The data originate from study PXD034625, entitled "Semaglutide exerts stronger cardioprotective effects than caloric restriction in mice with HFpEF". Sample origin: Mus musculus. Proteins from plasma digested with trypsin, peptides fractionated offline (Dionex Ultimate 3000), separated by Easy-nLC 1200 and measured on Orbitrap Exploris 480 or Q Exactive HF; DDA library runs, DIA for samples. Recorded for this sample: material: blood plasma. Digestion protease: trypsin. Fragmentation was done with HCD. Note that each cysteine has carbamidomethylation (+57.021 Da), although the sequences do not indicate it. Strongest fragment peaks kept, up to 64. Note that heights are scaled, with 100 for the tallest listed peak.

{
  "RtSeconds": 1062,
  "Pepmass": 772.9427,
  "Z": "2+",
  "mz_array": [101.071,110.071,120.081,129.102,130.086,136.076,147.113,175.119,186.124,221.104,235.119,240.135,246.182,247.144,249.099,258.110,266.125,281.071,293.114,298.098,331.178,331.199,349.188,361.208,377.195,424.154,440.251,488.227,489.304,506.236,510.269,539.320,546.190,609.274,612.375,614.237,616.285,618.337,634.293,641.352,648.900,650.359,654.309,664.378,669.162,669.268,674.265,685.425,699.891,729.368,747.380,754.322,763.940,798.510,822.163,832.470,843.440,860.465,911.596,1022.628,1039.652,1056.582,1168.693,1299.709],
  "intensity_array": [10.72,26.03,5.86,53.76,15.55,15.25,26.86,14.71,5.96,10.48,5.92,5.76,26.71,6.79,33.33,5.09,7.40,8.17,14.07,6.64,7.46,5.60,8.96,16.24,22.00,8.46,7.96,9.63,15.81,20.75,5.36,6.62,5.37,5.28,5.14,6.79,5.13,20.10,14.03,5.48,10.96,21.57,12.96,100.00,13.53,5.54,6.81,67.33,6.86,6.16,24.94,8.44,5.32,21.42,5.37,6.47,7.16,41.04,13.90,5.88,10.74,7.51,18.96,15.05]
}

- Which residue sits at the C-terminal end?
  K (lysine).

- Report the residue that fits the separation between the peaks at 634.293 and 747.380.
  The difference is 113.087, which corresponds to leucine or isoleucine (L/I), residue mass 113.084.

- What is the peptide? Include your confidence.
  (-17.03)-QHKEQLLPVKDVK
Estimated probability: 99%
Competing matches: n/a

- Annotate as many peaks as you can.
  101.071 (imm Q) | 110.071 (imm H) | 129.102 (y1-H2O) | 130.086 (y1-NH3) | 147.113 (y1) | 221.104 (a2) | 246.182 (y2) | 249.099 (b2) | 258.110 (internal EQ) | 361.208 (y3) | 377.195 (b3) | 440.251 (internal PVKD) | 488.227 (b4-H2O) | 489.304 (y4) | 506.236 (b4) | 539.320 (internal PVKDV) | 616.285 (b5-H2O) | 634.293 (b5) | 641.352 (b11-H2O 2+) | 648.900 (y11 2+) | 650.359 (b11 2+) | 685.425 (y6) | 699.891 (b12 2+) | 729.368 (b6-H2O) | 747.380 (b6) | 763.940 (prec-H2O 2+) | 798.510 (y7) | 832.470 (a7) | 843.440 (b7-NH3) | 860.465 (b7) | 911.596 (y8) | 1022.628 (y9-NH3) | 1039.652 (y9) | 1056.582 (b9) | 1168.693 (y10) | 1299.709 (b11)

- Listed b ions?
  b2, b3, b4, b5, b6, b7, b9, b11 and b12.

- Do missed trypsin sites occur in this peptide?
  2 found, after K3 and K10.